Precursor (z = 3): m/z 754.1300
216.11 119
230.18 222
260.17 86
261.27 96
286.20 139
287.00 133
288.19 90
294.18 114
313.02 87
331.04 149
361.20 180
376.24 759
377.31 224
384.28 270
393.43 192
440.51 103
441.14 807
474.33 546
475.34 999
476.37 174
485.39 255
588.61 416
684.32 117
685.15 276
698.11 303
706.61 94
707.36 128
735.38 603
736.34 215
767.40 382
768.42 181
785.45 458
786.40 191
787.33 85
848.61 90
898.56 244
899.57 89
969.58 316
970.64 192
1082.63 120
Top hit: [TMT6plex]-MIPITLALDNTLFLVK[TMT6plex]
Probability correct: 0.99
Competing matches: n/a
Mods: a TMT 6/10/11-plex tag on the N-terminus and a TMT 6/10/11-plex tag on K16; Backbone bonds with an ion: 12 of 15; Protein: Aminopeptidase N (Anpep, P97449); Location: 672-687; Observed mass: 2259.368 Da; Order taken from the database: P3-I4, D9-T11
Fragment matches:
376.24 y1
475.34 y2
588.61 y3
735.38 y4
848.61 y5
361.20 b1
474.33 b2
684.32 b4
785.45 b5
393.43 b5^2
898.56 b6
969.58 b7
485.39 b7^2
1082.63 b8
707.36 b11^2
767.40 b5-H2O
698.11 b11-H2O^2
377.31 y1 iso1
476.37 y2 iso1
736.34 y4 iso1
768.42 b5-H2O iso1
786.40 b5 iso1
899.57 b6 iso1
970.64 b7 iso1

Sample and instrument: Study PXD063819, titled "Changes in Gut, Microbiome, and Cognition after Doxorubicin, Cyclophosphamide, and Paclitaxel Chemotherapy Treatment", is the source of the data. The sample derives from Mus musculus. Digestion of the proteins employed trypsin. Analysis was carried out on Orbitrap Eclipse. Fragment tolerance: 0.5 m/z.